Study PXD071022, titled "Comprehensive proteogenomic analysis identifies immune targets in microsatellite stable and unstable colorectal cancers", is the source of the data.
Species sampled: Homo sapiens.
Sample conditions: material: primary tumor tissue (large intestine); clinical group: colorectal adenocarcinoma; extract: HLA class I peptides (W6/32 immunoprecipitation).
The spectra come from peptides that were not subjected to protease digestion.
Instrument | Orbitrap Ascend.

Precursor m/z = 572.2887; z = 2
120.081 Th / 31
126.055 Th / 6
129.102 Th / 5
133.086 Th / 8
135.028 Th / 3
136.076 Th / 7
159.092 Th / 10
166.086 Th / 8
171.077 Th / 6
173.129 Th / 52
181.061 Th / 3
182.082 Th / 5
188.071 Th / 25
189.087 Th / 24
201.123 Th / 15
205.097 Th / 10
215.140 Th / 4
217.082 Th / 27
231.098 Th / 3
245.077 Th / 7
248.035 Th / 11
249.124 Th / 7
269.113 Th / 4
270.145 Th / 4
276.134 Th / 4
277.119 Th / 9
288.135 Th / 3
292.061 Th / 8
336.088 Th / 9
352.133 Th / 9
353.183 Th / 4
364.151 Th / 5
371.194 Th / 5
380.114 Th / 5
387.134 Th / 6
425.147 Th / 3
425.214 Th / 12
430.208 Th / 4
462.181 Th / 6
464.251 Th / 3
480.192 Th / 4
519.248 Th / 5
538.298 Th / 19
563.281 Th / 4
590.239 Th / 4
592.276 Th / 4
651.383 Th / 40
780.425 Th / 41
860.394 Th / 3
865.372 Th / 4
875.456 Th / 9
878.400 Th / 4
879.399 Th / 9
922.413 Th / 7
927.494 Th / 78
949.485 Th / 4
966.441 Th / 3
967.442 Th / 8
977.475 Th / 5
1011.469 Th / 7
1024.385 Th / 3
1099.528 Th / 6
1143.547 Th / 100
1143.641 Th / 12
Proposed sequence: SEFELLRSY
How sure: firm
PTMs: none
Formula: C52H78N12O17
Theoretical neutral mass: 1142.5608 Da
Intensity explained: 43%
Bond coverage: 7 of 8
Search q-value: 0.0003
Protein: Sorting nexin-4 (SNX4, O95219)
Measured neutral mass: 1142.563 Da
Order taken from the database: S1-E2
Assigned peaks: F immonium at 120.08, Y immonium at 136.08, y1 at 182.08, a2 at 189.09, b2 at 217.08, int. EF-CO at 249.12, y2 at 269.11, int. EF at 277.12, b3 at 364.15, y3 at 425.21, y7^2 at 464.25, int. EFEL at 519.25, y4 at 538.30, prec-H2O^2 at 563.28, y5 at 651.38, y6 at 780.43, b7 at 875.46, y7 at 927.49